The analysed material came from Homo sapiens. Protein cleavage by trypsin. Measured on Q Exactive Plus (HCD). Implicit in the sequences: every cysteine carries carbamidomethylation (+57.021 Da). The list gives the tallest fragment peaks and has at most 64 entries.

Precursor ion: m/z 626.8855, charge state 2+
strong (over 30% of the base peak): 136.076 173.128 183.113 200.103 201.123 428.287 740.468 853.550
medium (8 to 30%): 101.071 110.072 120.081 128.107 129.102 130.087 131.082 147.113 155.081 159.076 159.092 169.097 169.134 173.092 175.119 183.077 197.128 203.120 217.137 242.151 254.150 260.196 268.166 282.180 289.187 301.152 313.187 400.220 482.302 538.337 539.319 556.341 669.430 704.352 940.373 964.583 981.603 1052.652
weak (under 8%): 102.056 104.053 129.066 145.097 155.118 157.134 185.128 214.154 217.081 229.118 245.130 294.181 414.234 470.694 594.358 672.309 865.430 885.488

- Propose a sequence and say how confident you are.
  VTAQIALQPALK, probability 0.99

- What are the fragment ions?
  y1 +K (147.113); y2 +L (260.196); y4 +PA (428.287); y5 +Q (556.341); y6 +L (669.430); y7 +A (740.468); y8 +I (853.550); y9 +Q (981.603); y10 +A (1052.652); b2 +VT (201.123); b4 +AQ (400.220); y1-H2O (129.102); y1-NH3 (130.087); y5-NH3 (539.319); y9-NH3 (964.583); b2-H2O (183.113); b3-H2O (254.150); a2 (173.128); internal TA-CO (145.097); internal TA-H2O (155.081); internal IA-CO (157.134); internal PA (169.097); internal TA (173.092); internal IA (185.128); internal AQ (200.103); internal QI-CO (214.154); internal QI (242.151); internal PAL (282.180); internal TAQ (301.152); internal AQI (313.187); internal TAQI (414.234); Imm-Q (101.071)